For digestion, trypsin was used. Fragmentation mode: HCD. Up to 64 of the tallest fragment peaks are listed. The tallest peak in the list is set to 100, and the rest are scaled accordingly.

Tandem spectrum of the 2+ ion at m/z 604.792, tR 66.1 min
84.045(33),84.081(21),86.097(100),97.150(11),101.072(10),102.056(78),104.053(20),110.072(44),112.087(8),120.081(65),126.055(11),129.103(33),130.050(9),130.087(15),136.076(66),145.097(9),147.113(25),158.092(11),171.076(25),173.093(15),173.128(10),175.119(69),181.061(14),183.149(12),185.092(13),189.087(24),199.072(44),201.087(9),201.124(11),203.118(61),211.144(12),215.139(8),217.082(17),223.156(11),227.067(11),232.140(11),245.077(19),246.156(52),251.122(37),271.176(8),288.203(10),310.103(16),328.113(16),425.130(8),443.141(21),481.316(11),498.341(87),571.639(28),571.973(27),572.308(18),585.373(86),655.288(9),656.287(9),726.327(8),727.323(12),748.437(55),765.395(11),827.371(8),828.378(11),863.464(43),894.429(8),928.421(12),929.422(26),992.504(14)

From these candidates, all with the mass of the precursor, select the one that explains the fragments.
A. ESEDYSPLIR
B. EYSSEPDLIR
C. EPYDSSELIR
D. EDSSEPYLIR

Candidate A.

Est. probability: 0.99
Interpreted peaks: 84.05 immonium E-H2O, 86.10 immonium L/I, 102.06 a1, 112.09 immonium R-NH3, 136.08 immonium Y, 158.09 y1-NH3, 175.12 y1, 183.15 internal PL-CO, 185.09 internal SP, 189.09 a2, 199.07 b2-H2O, 211.14 internal PL, 217.08 b2, 227.07 internal ED-H2O, 245.08 internal ED, 271.18 y2-NH3, 288.20 y2, 328.11 b3-H2O, 443.14 b4-H2O, 481.32 y4-NH3, 498.34 y4, 585.37 y5, 748.44 y6, 863.46 y7, 992.50 y8
Further peaks fit a co-eluting peptide: FMTTAMYDAR/2 at m/z 603.77, with 246.16 y2, 655.29 y5, 726.33 y6, 827.37 y7, 928.42 y8